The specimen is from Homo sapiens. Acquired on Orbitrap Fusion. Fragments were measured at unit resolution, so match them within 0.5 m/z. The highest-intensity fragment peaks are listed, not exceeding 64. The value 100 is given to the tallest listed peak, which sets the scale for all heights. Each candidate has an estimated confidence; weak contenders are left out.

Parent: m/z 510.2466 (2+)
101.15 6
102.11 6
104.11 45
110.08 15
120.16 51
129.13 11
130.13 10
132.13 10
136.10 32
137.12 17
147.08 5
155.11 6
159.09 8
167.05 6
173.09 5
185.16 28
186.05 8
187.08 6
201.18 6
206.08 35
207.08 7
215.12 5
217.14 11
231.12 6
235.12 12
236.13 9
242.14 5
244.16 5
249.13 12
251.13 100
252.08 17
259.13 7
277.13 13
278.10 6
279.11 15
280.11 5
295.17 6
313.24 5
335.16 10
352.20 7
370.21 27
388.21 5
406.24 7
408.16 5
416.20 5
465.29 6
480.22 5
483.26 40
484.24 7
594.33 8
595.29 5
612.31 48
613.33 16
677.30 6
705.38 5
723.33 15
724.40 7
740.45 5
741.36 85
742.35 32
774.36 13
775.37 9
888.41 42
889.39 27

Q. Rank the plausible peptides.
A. MFEELGQR[+10.0083]
Confidence in the match: confident, 99%
Competing matches: none

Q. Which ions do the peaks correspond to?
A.
mz,ion
185.16,y1 +R[+10.0083]
313.24,y2 +Q
370.21,y3 +G
483.26,y4 +L
242.14,y4²⁺
612.31,y5 +E
741.36,y6 +E
888.41,y7 +F
279.11,b2 +MF
408.16,b3 +E
167.05,y1-H2O
295.17,y2-H2O
352.20,y3-H2O
465.29,y4-H2O
594.33,y5-H2O
723.33,y6-H2O
251.13,a2
120.16,F immonium
484.24,y4+i
613.33,y5+i
742.35,y6+i
889.39,y7+i

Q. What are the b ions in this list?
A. b2 and b3.

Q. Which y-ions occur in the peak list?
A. y1, y2, y3, y4, y5, y6 and y7.

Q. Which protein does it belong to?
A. Heat shock protein 105 kDa (HSPH1, Q92598), residues 715 to 722.

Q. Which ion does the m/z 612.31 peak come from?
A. m/z 612.31, ion y5, the last 5 residues (ELGQR), charge 1+.